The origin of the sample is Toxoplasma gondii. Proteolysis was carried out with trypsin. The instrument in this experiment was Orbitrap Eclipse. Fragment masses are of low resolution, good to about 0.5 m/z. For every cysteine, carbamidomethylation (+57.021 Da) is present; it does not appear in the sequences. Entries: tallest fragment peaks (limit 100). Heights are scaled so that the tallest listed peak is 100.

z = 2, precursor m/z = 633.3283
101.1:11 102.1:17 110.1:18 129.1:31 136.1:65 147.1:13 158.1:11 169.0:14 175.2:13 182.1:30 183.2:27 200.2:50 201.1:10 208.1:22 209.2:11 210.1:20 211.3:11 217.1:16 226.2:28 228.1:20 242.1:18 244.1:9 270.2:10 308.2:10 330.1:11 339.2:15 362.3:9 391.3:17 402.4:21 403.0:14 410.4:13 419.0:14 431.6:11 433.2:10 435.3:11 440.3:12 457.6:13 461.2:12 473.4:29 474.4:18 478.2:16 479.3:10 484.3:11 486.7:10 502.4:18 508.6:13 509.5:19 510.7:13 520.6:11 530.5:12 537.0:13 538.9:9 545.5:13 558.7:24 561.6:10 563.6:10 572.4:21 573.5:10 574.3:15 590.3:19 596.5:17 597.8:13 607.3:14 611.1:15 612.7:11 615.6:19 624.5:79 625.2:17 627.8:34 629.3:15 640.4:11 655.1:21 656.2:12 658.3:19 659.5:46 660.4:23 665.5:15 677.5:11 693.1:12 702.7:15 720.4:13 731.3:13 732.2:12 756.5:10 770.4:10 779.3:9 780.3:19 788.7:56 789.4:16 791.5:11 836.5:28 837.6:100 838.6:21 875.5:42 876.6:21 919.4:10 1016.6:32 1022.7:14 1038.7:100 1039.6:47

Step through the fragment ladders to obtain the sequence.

The precursor at m/z 633.3283 with charge 2+ has a neutral mass of 1264.642 Da.

y ladder as read from the C-terminus, with water plus a proton (19.018) as the base:
y1 175.2: +156.2 = R
y3 402.4: +227.2 = possibly A + R, or K/Q + V, or L/I + N
y4 473.4: +71.0 = A
y5 572.4: +99.0 = V
y6 659.5: +87.1 = S
y7 788.7: +129.2 = E
y8 875.5: +86.8 = S
y9 1038.7: +163.2 = Y
Interval from the last y ion to the full peptide (MH+): 226.9 = possibly A + R, or K/Q + V, or L/I + N

The b series goes from the N-terminus, and its starting value is a proton (1.007):
b? 391.3: +390.3 = a gap, left open
b? 607.3: +216.0 = possibly D + T, or E + S

So far the sequence reads [226.9 Da]YSESVA[227.2 Da]R, with masses in place of the unread parts.

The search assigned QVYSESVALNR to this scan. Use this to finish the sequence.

- QV: calculated 227.127, observed 226.9
- LN: calculated 227.127, observed 227.2
Whole peptide: calculated 1264.641 Da, measured 1264.642.

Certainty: very strong
Ion assignments:
- 101.1: a1+
- 136.1: Y immonium
- 175.2: y1+
- 200.2: a2+
- 391.3: b3+
- 402.4: y3+
- 473.4: y4+
- 572.4: y5+
- 573.5: y5+ isotope
- 607.3: b5+
- 624.5: precursor-H2O++
- 659.5: y6+
- 660.4: y6+ isotope
- 788.7: y7+
- 875.5: y8+
- 876.6: y8+ isotope
- 1038.7: y9+
- 1039.6: y9+ isotope